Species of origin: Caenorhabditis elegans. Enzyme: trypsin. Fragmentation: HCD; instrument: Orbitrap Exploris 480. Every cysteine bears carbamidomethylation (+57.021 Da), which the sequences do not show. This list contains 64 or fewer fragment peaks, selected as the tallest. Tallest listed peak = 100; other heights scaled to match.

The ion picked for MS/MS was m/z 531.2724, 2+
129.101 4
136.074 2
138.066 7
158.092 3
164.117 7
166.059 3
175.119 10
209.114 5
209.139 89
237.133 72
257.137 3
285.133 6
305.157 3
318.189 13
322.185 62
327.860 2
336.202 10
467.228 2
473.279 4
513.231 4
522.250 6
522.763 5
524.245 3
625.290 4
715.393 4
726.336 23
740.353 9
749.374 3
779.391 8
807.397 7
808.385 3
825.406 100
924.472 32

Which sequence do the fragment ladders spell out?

A neutral mass of 1060.530 Da follows from the precursor at m/z 531.2724 with charge 2+.

y series (read from the C-terminus; start 19.018, water plus a proton):
y1 175.119: +156.101 = R
y2 322.185: +147.066 = F
y4 524.245: +202.060 = a mass that would fit A + M, or D + S
y5 625.290: +101.045 = T
y6 726.336: +101.046 = T
y7 825.406: +99.070 = V
y8 924.472: +99.066 = V
Last y ion to whole peptide (MH+): 137.07 = H

From a start of one proton (1.007), the b ions read from the N-terminal end:
b2 237.133: +236.126 = a mass that would fit H + V
b3 336.202: +99.069 = V
b(n) 740.353: +404.151 = a gap (residues unknown)
MH+ minus water minus the last b ion: 303.17 = a mass that would fit F + R

Putting the steps together: HVVTT(202.060 Da)FR. This is not a full sequence.

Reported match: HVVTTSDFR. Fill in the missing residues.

202.060: SD, 202.059 by calculation
Its calculated mass is 1060.530 Da, and the precursor gives 1060.530.

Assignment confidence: 99%
Fragment annotation:
mz,ion
175.119,y1
322.185,y2
524.245,y4
625.290,y5
726.336,y6
825.406,y7
924.472,y8
237.133,b2
336.202,b3
740.353,b7
158.092,y1-NH3
305.157,y2-NH3
807.397,y7-H2O
808.385,y7-NH3
318.189,b3-H2O
209.139,a2